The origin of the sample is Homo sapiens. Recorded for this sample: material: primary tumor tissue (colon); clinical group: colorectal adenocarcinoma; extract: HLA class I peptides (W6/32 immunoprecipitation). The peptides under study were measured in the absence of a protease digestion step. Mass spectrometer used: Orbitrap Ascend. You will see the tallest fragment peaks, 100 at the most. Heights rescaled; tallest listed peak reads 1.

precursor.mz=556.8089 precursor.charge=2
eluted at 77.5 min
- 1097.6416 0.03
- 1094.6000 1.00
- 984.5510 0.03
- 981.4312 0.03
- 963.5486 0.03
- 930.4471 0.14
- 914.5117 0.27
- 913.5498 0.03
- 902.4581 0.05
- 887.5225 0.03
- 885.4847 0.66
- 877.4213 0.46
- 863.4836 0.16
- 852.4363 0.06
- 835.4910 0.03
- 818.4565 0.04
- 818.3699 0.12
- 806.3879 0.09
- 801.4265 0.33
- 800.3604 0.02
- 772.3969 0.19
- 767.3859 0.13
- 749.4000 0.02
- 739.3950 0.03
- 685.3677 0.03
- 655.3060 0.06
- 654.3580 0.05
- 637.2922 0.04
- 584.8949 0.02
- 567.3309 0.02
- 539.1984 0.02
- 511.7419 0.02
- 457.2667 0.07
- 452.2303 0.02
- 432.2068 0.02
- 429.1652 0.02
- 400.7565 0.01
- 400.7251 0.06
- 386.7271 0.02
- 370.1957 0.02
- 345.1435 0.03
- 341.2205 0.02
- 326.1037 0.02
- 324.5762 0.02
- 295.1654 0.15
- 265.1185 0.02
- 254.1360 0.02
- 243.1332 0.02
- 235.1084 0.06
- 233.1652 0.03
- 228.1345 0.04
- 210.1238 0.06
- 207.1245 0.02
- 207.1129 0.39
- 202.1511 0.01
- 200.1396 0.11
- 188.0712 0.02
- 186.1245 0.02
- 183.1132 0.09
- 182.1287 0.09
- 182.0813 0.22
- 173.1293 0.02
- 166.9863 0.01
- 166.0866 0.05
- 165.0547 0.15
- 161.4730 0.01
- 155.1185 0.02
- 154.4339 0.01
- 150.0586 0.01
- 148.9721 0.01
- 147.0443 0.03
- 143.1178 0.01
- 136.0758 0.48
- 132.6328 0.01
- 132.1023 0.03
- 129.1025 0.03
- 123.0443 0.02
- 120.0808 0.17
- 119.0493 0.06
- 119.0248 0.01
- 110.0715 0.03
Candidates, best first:
1. QVISRSFLY (99%)
Chemical formula: C52H81N13O14 | Intensity explained: 42% | Bond coverage: 6 of 8 | Protein: Equilibrative nucleobase transporter 1 (SLC43A3, Q8NBI5) | Residues: 398-406 | Neutral mass: 1111.603 Da | Residues whose order the peaks leave open: R5-F7
Peak assignments: 182.0813 (y1); 295.1654 (y2); 685.3677 (y5); 772.3969 (y6); 885.4847 (y7); 984.5510 (y8); 228.1345 (b2); 341.2205 (b3); 818.4565 (b7); 210.1238 (b2-H2O); 567.3309 (b5-NH3); 654.3580 (b6-NH3); 801.4265 (b7-NH3); 400.7251 (b7-H2O++); 914.5117 (b8-NH3); 457.2667 (b8-H2O++); 200.1396 (a2); 120.0808 (imm(F)); 136.0758 (imm(Y))
Likely also present: SFAARSFYY/2 at m/z 556.26, with 235.1084 (b2); 345.1435 (y2); 767.3859 (b7); 806.3879 (y6); 877.4213 (y7); 930.4471 (b8)